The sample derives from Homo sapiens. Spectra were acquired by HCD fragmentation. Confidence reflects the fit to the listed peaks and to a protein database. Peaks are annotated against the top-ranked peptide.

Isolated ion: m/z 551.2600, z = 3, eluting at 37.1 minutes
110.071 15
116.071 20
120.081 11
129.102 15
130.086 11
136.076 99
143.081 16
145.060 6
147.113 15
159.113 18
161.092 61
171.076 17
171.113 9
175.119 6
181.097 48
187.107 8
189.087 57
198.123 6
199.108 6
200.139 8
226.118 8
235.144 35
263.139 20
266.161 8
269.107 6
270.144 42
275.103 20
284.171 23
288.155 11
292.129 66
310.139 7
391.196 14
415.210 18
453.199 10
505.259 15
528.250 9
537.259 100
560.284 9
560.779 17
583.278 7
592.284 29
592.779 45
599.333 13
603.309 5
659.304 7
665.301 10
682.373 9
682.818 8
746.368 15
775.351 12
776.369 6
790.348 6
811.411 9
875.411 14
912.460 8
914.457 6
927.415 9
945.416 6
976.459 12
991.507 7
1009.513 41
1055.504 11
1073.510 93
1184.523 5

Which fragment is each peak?
| m/z | ion |
|---|---|
| 537.259 | y9++ |
| 136.076 | Imm-Y |
| 1073.510 | y9 |
| 292.129 | int(YQ) |
| 161.092 | a2 |
| 189.087 | b2 |
| 181.097 | int(PT-H2O) |
| 592.779 | y10-NH3++ |
| 270.144 | b3-H2O |
| 1009.513 | y9-CH4SO |
| 235.144 | int(VY-CO) |
| 592.284 | y10-H2O++ |
| 284.171 | y2 |
| 263.139 | int(VY) |
| 159.113 | int(SV-CO) |
| 415.210 | y3 |
| 171.076 | b2-H2O |
| 129.102 | y1-H2O |
| 505.259 | y9-CH4SO++ |
| 746.368 | y6 |
| 147.113 | y1 |
| 110.071 | Imm-H |
| 391.196 | int(VYQ) |
| 875.411 | y7 |
| 599.333 | y5 |
| 976.459 | y8 |
| 1055.504 | y9-H2O |
| 130.086 | y1-NH3 |
| 288.155 | b3 |
| 528.250 | y9-H2O++ |
| 171.113 | int(PT-CO) |
| 682.373 | y6-CH4SO |
| 811.411 | y7-CH4SO |
| 266.161 | y2-H2O |
| 226.118 | int(QP) |
| 187.107 | int(SV) |
| 682.818 | y11++ |
| 912.460 | y8-CH4SO |
| 659.304 | b6-NH3 |
| 199.108 | int(PT) |
| 269.107 | int(MH) |
| 198.123 | int(QP-CO) |

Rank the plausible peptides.
#1 TSVYQPTEM(ox)ALMHK - 0.90

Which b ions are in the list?
b2 and b3.

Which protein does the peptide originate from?
G-protein coupled receptor family C group 5 member C (GPRC5C, Q9NQ84), residues 367 to 380.

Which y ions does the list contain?
y1, y2, y3, y5, y6, y7, y8, y9 and y11.

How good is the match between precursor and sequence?
We calculate m/z 551.2655, so the error is -9.9 ppm.